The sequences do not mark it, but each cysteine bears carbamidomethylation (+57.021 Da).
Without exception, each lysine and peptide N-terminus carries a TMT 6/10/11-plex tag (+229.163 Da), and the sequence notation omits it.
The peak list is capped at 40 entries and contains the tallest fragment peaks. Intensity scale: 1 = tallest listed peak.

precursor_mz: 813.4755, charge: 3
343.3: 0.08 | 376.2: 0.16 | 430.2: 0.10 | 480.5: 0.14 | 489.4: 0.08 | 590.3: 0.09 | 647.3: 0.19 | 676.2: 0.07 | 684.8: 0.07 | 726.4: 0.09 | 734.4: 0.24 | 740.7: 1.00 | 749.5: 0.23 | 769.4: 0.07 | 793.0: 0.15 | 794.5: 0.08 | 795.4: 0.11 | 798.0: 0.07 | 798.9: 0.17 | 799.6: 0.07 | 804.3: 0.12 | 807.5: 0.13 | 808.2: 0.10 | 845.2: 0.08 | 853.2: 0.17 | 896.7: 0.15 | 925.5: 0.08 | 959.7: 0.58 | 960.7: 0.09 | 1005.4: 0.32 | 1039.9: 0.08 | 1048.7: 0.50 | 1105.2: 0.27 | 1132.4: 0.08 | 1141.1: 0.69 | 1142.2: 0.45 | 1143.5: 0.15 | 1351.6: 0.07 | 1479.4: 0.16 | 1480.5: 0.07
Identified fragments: {"376.2": "y1 +K", "489.4": "y2 +L", "590.3": "y3 +T", "647.3": "y4 +G", "734.4": "y5 +S", "959.7": "y7 +PQ", "480.5": "y7++", "1005.4": "y16++", "1048.7": "y17++ +S", "343.3": "b1 +L", "430.2": "b2 +S", "1351.6": "b10", "676.2": "b10++", "740.7": "b11++ +Q", "853.2": "b13++ +PQ", "896.7": "b14++ +S", "925.5": "b15++ +G", "794.5": "b5-NH3", "807.5": "parent-H2O+++", "960.7": "y7 iso1"}
Candidate peptides:
1. LSPQRPLTTQQPQSGTLK (confidence 99%)
Calculated mass: 2437.4059 Da
Precursor neutral mass: 2437.405 Da
Peptide ends: one end was not made by the enzyme
Stretches of unproven order: P3-Q10, P12-Q13

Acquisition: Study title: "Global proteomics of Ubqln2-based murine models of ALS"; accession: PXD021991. Species listed for the study: Homo sapiens and Mus musculus. Recorded for this sample: material: hippocampus; tmt channels: Ubqln2 knockout and wild type littermates mixed; method: TMT10-plex SPS-MS3, Orbitrap Fusion; fraction: 2. Proteins were proteolysed with trypsin. Fragmentation technique: CID. Fragment tolerance: 0.5 m/z.